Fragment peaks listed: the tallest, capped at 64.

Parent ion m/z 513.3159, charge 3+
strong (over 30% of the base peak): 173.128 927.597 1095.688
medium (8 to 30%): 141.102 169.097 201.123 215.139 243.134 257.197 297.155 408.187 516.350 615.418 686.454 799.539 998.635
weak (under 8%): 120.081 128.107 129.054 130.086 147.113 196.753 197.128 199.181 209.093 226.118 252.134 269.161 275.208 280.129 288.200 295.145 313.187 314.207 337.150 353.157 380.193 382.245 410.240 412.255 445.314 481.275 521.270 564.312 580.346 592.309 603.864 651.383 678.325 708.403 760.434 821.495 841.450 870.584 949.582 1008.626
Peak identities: 130.086 -> y1-NH3, 141.102 -> int PA-CO, 147.113 -> y1, 169.097 -> int PA, 173.128 -> a2, 201.123 -> b2, 215.139 -> int IE-CO, 226.118 -> int PAG, 243.134 -> int IE, 257.197 -> y2-H2O, 275.208 -> y2, 297.155 -> int PAGA, 313.187 -> int AGAL, 314.207 -> b3, 410.240 -> int PAGAL, 445.314 -> y4, 481.275 -> int PAGALA, 516.350 -> y5, 603.864 -> y13-H2O++, 615.418 -> y6, 686.454 -> y7, 799.539 -> y8, 870.584 -> y9, 927.597 -> y10, 998.635 -> y11, 1095.688 -> y12
Candidate: SIIEPAGALAVAGLKK
Assignment confidence: 0.99
Modified residues: none
Chemical formula: C70H124N18O20
Monoisotopic mass: 1536.9239 Da
Mass error: +1.3 ppm
Matched intensity: 86%
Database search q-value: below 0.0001
Protein match: Threonine dehydratase (SMACR_07383, A0A8S8ZL54)
Protein positions: 387-402
Observed mass: 1536.926 Da
Order not shown by the fragments: S1-I2, G13-L14

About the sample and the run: Sampled organism(s): Sordaria macrospora. Experimental condition: strain: R19027 (wild type); genotype: wild type; genome: PRJNA391581; material: mycelium; time: 7 days; medium: BMM liquid medium; method: trypsin digestion, pH 8. The proteins were cleaved with trypsin.